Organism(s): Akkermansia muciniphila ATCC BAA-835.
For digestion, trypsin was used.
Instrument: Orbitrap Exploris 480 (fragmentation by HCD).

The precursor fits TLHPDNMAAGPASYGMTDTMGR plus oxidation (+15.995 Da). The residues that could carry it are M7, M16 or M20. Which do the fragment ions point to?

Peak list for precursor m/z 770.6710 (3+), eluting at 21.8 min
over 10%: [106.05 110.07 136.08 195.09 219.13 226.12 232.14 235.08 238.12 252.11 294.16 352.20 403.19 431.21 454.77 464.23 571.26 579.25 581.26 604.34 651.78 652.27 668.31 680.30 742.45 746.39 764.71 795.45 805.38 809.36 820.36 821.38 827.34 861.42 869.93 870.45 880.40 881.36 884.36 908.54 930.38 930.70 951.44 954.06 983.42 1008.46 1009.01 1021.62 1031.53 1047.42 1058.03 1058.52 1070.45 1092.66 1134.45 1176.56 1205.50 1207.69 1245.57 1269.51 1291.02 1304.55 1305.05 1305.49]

ion(s): y4+ at 464.23 and y5+ at 579.25 | fits: M16 | does not fit: M20. y8+ at 884.36, b9+ at 951.44 and b10+ at 1008.46 will fit M16 but will not fit M7. With the modification at M16, the peptide reads TLHPDNMAAGPASYGM(+15.99)TDTMGR.

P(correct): 99%
Identified fragments: 110.07 immonium H | 136.08 immonium Y | 226.12 int. AGP | 232.14 y2+ | 352.20 b3+ | 464.23 y4+ | 579.25 y5+ | 651.78 y12++ | 680.30 y6+ | 809.36 b7+ | 820.36 y8-CH4SO+ | 827.34 y7+ | 880.40 b8+ | 884.36 y8+ | 951.44 b9+ | 983.42 y9-CH4SO+ | 1008.46 b10+ | 1047.42 y9+ | 1070.45 y10-CH4SO+ | 1134.45 y10+ | 1205.50 y11+ | 1245.57 b13-H2O+